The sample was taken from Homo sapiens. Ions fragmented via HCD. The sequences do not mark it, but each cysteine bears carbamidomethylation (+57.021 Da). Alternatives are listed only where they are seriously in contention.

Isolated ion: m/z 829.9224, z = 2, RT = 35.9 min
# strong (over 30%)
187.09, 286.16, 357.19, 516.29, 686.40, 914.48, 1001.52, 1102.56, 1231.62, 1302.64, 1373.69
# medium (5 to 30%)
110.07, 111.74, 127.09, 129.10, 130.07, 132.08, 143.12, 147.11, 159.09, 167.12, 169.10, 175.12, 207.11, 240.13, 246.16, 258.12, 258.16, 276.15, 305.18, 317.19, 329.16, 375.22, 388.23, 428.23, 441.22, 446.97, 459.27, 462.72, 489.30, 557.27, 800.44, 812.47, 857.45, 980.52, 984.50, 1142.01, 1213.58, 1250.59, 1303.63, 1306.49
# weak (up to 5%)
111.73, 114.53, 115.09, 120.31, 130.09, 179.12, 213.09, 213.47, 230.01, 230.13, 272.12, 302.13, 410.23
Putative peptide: VWAAETSGGNGLGAAAAR
Probability correct: 99%
Modifications: none; Molecular formula: C70H111N23O24; Mass error: +7.8 ppm; Intensity explained: 67%; Taxon: Homo sapiens; Neutral mass: 1657.830 Da
Fragment assignments: 159.09 Imm-W, 175.12 y1, 230.13 internal WA-CO, 246.16 y2, 258.12 internal WA, 258.16 a2, 272.12 internal AAE, 286.16 b2, 302.13 internal AET, 317.19 y3, 329.16 internal WAA, 357.19 b3, 388.23 y4, 428.23 b4, 459.27 y5, 516.29 y6, 557.27 b5, 686.40 y8, 800.44 y9, 914.48 y11, 984.50 y12-NH3, 1001.52 y12, 1102.56 y13, 1213.58 y14-H2O, 1302.64 y15, 1373.69 y16